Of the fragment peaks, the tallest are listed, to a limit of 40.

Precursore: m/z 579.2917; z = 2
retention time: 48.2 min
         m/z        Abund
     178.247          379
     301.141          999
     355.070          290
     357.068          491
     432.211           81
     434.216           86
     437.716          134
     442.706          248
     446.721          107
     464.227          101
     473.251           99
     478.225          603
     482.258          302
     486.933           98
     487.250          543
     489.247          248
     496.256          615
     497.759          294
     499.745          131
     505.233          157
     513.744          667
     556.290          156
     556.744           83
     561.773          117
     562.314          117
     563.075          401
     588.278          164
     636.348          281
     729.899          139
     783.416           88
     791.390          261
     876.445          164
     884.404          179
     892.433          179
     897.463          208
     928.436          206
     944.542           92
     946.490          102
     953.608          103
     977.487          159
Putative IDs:
1) YPNFAGPHAAL, probability 99%
PTMs: none | Elemental formula: C55H76N14O14 | Theoretical neutral mass: 1156.5665 Da | Error: +2.0 ppm | Backbone bonds with an ion: 7 of 10 | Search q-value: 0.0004 | Residues the ladder does not order: A5-H8
Interpreted peaks: 513.744 -> b10 2+; 478.225 -> b9 2+; 497.759 -> y10 2+; 636.348 -> y7; 489.247 -> y10-NH3 2+; 442.706 -> b8 2+; 897.463 -> y9; 884.404 -> b8; 977.487 -> y10-NH3; 505.233 -> b10-NH3 2+; 783.416 -> y8

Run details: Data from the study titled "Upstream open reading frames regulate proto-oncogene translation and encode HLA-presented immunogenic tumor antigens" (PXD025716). Species sampled: Homo sapiens. The sample: material: CD34-enriched hematopoietic progenitor cells from mobilized blood; clinical group: benign (no hematological malignancy); extract: HLA class I peptides (W6/32 immunoaffinity); method: nano-LC-MS/MS, Orbitrap Fusion Lumos, CID, positive. Which protease was used? None; the peptides were measured undigested. MS2 fragmentation method: CID.